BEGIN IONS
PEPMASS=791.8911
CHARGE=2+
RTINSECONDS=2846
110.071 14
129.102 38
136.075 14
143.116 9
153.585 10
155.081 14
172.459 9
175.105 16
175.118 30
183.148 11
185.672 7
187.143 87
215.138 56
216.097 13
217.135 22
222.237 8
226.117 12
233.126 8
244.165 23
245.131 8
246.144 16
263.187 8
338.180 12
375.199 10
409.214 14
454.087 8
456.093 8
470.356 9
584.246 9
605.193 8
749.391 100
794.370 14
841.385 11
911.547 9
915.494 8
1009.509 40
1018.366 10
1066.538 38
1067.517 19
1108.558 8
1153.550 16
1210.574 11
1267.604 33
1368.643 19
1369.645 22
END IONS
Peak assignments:
175.118	y1
338.180	y2
409.214	y3
749.391	y7
1009.509	y9
1066.538	y10
1153.550	y11
1210.574	y12
1267.604	y13
1368.643	y14
215.138	b2
187.143	a2
155.081	int. GP
216.097	int. TGG
136.075	immonium Y
1369.645	y14 isotope
Putative peptide: TLTGGSGPYPSGVAYR, 99%
Modified residues: none | Calculated monoisotopic mass: 1581.7787 Da | Precursor mass error: -7.0 ppm | Intensity explained: 60% | Bond coverage: 10 of 15 | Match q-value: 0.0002 | Protein: Putative Radical SAM protein (NITMOv2_0038, A0A0K2G7C2) | Protein positions: 203-218 | Organism: Nitrospira moscoviensis

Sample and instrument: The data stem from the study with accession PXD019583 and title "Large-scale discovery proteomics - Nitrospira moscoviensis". The material is from Nitrospira moscoviensis. Conditions of this sample: run type: fraction series; strain: M-1; genome: NZ_CP011801.1; material: cells; medium: NOB mineral salts medium with nitrite; setting: membrane bioreactor, steady state; extract: soluble protein fraction, high pH reversed-phase fractionated; fraction: high pH fraction 3. Proteins were subjected to digestion with trypsin. Instrument used: Q Exactive.